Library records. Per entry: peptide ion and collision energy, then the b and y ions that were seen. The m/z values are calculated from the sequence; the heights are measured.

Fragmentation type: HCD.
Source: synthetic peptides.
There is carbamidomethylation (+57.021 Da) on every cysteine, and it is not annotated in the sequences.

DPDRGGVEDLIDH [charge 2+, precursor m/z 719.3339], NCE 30
156.077 = 44 y1
213.087 = 7 b2
271.104 = 45 y2
384.188 = 6 y3
413.688 = 2 b8++
471.202 = 6 b9++
497.272 = 7 y4
527.744 = 3 b10++
555.781 = 9 y10++
584.286 = 3 b11++
612.299 = 2 y5
613.294 = 3 y11++
661.820 = 100 y12++
697.326 = 1 b7
741.341 = 1 y6
826.369 = 11 b8
840.410 = 2 y7
941.396 = 14 b9
954.453 = 2 y9
1054.480 = 10 b10
1167.564 = 28 b11
1282.591 = 18 b12

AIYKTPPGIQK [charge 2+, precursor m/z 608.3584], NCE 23
147.113 = 12 y1
185.128 = 18 b2
275.171 = 11 y2
348.192 = 14 b3
434.766 = 12 y8++
445.277 = 2 y4
476.287 = 19 b4
516.298 = 82 y9++
535.306 = 2 b10++
542.330 = 6 y5
572.840 = 6 y10++
577.334 = 41 b5
639.382 = 100 y6
674.387 = 3 b6
740.430 = 78 y7
828.461 = 6 b8
868.525 = 29 y8
941.545 = 21 b9
1031.588 = 33 y9
1069.604 = 13 b10

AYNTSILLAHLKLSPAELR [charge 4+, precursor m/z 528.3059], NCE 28
175.119 = 4 y1
235.108 = 37 b2
288.203 = 13 y2
293.171 = 12 y5++
349.151 = 5 b3
412.247 = 4 y11+++
417.246 = 3 y3
450.198 = 3 b4
457.277 = 3 y8++
487.636 = 7 y13+++
488.283 = 4 y4
513.819 = 4 y9++
525.331 = 11 y14+++
554.342 = 16 y15+++
582.348 = 28 y10++
585.336 = 27 y5
588.024 = 28 y16+++
617.867 = 24 y11++
626.039 = 34 y17+++
672.367 = 16 y6
674.409 = 45 y12++
680.393 = 8 y18+++
730.951 = 82 y13++
785.452 = 17 y7
787.493 = 46 y14++
831.009 = 100 y15++
881.533 = 23 y16++
913.547 = 7 y8
1026.631 = 5 y9

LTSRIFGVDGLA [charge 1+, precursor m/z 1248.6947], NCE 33
458.272 = 10 b4
571.356 = 2 b5
678.346 = 2 y7
718.425 = 2 b6
775.446 = 2 b7
874.515 = 3 b8
947.531 = 2 y9
989.541 = 100 b9
1046.563 = 3 b10
1159.647 = 4 b11

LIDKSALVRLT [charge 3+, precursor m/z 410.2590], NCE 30
120.066 = 3 y1
227.175 = 7 b2
233.150 = 2 y2
301.205 = 2 y5++
342.202 = 2 b3
371.229 = 2 b7++
389.251 = 21 y3
444.287 = 28 y8++
470.297 = 2 b4
488.319 = 63 y4
498.814 = 4 b9++
501.801 = 34 y9++
557.329 = 2 b5
558.343 = 26 y10++
601.403 = 34 y5
628.366 = 7 b6
672.440 = 43 y6
741.451 = 10 b7
759.472 = 100 y7
887.567 = 7 y8
1002.594 = 5 y9

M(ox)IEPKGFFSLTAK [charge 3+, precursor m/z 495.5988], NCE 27
147.113 = 17 y1
218.150 = 10 y2
260.160 = 2 y5++
261.127 = 18 b2
319.198 = 18 y3
333.695 = 8 y6++
390.169 = 15 b3
407.229 = 2 y7++
410.207 = 2 b7++
432.282 = 12 y4
499.787 = 14 y9++
519.314 = 45 y5
527.257 = 2 b9++
548.313 = 100 y10++
612.835 = 20 y11++
666.382 = 35 y6
669.377 = 20 y12++
672.339 = 2 b6
813.451 = 5 y7
819.407 = 5 b7
870.472 = 26 y8
998.567 = 2 y9
1053.507 = 1 b9
1095.620 = 2 y10

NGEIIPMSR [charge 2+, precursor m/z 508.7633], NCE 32
172.072 = 29 b2
175.119 = 6 y1
245.626 = 5 y4++
262.151 = 2 y2
301.114 = 49 b3
302.168 = 1 y5++
393.191 = 2 y3
414.198 = 11 b4
490.244 = 100 y4
603.328 = 49 y5
716.412 = 53 y6
845.455 = 10 y7
902.476 = 6 y8

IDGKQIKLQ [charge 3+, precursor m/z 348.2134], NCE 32
147.076 = 100 y1
229.118 = 5 b2
260.160 = 48 y2
379.250 = 3 y6++
388.255 = 52 y3
392.240 = 6 b7++
407.761 = 8 y7++
414.235 = 7 b4
501.340 = 27 y4
542.293 = 26 b5
629.398 = 19 y5
783.472 = 5 b7

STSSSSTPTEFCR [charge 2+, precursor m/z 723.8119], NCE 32
175.119 = 7 y1
189.087 = 22 b2
276.119 = 3 b3
335.150 = 7 y2
363.151 = 2 b4
405.184 = 8 y6++
450.183 = 2 b5
455.708 = 2 y7++
482.218 = 15 y3
611.261 = 5 y4
712.308 = 4 y5
809.361 = 100 y6
910.409 = 20 y7
997.441 = 27 y8
1084.473 = 19 y9
1171.505 = 12 y10
1258.537 = 13 y11

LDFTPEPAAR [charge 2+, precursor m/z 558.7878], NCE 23
229.118 = 12 b2
320.674 = 21 y6++
371.198 = 5 y7++
376.187 = 14 b3
414.246 = 6 y4
444.732 = 13 y8++
477.234 = 27 b4
543.289 = 2 y5
640.341 = 100 y6
741.389 = 14 y7
888.457 = 13 y8
1003.484 = 4 y9